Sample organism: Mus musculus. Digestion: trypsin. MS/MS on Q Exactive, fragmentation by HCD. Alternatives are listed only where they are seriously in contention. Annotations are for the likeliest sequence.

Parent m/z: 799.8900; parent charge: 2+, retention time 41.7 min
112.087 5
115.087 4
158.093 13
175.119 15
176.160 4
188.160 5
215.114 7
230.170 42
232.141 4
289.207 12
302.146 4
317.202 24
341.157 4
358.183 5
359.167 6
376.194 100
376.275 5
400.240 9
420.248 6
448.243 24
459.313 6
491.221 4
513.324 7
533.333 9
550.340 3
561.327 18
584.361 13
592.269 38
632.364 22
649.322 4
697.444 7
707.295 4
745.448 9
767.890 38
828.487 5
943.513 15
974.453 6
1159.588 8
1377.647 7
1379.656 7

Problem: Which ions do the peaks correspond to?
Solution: 175.12 -> y1, 232.14 -> y2, 376.19 -> y4, 491.22 -> y5, 592.27 -> y6, 707.30 -> y7, 317.20 -> b1, 448.24 -> b2, 561.33 -> b3, 632.36 -> b4, 745.45 -> b5, 158.09 -> y1-NH3, 215.11 -> y2-NH3, 302.15 -> y3-NH3, 358.18 -> y4-H2O, 359.17 -> y4-NH3, 974.45 -> y10-CH4SO, 828.49 -> b6-CH4SO, 943.51 -> b7-CH4SO, 1159.59 -> b9-CH4SO, 289.21 -> a1, 420.25 -> a2, 533.33 -> a3, 767.89 -> prec-CH4SO 2+, 112.09 -> imm R-NH3, 230.17 -> cleaved tag

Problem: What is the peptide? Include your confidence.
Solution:
1. [TMT6plex]-SMIALM[Oxidation]DTDGSGR (prob. 99%)

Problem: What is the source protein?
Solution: Calpain-3 (Capn3, Q64691), residues 699 to 711.

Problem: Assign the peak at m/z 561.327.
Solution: The signal at m/z 561.327 is annotated b3: the first 3 residues (SMI), charge 1+.

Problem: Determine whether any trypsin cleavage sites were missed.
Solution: None present.